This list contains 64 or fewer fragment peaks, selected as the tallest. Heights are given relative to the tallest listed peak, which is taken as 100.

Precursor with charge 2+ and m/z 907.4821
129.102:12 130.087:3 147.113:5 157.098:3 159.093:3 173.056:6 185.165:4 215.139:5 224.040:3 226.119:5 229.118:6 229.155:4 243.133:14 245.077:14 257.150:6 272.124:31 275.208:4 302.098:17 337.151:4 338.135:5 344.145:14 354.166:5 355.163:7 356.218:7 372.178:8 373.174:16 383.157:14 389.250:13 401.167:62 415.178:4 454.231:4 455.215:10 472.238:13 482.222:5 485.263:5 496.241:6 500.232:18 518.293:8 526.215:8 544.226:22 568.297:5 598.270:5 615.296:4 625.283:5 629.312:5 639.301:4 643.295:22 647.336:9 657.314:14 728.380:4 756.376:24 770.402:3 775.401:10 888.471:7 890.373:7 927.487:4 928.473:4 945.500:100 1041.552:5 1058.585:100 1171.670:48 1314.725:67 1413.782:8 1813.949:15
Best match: VGDEVE(+14.02)IIGLQEENKK (90%)
Modifications: methylation on E6
Molecular formula: C78H132N20O29
Theoretical neutral mass: 1812.9469 Da
Precursor mass error: +1.5 ppm
Explained intensity: 86%
Cleavages seen: 14 of 15
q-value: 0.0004
Organism: Bacillus subtilis
Measured neutral mass: 1812.950 Da
Residues the ladder does not order: V1-G2
What each peak is:
129.102 12 a2
130.087 3 y1-NH3
147.113 5 y1
157.098 3 b2
159.093 3 ?
173.056 6 internal GD
185.165 4 ?
215.139 5 internal VE(+14.02)-CO
224.040 3 ?
226.119 5 ?
229.118 6 internal EV
229.155 4 internal E(+14.02)I-CO
243.133 14 internal VE(+14.02)
245.077 14 internal DE
257.150 6 internal E(+14.02)I
272.124 31 b3
275.208 4 y2
302.098 17 internal GDE
337.151 4 ?
338.135 5 ?
344.145 14 internal DEV
354.166 5 internal EVE(+14.02)-H2O
355.163 7 ?
356.218 7 internal VE(+14.02)I
372.178 8 internal EVE(+14.02)
373.174 16 a4
383.157 14 b4-H2O
389.250 13 y3
401.167 62 b4
415.178 4 ?
454.231 4 ?
455.215 10 ?
472.238 13 a5
482.222 5 b5-H2O
485.263 5 internal EVE(+14.02)I
496.241 6 ?
500.232 18 b5
518.293 8 y4
526.215 8 ?
544.226 22 ?
568.297 5 ?
598.270 5 ?
615.296 4 a6
625.283 5 b6-H2O
629.312 5 ?
639.301 4 ?
643.295 22 b6
647.336 9 y5
657.314 14 ?
728.380 4 a7
756.376 24 b7
770.402 3 ?
775.401 10 y6
888.471 7 y7
890.373 7 ?
927.487 4 y8-H2O
928.473 4 y8-NH3
945.500 100 y8
1041.552 5 y9-NH3
1058.585 100 y9
1171.670 48 y10
1314.725 67 y11
1413.782 8 y12
1813.949 15 precursor

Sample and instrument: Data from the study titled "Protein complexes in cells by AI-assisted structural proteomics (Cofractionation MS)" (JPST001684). The sample material stems from Bacillus subtilis subsp. subtilis str. 168. Sample conditions: strain: 168. Cleavage enzyme: trypsin. Spectrometer: Q Exactive.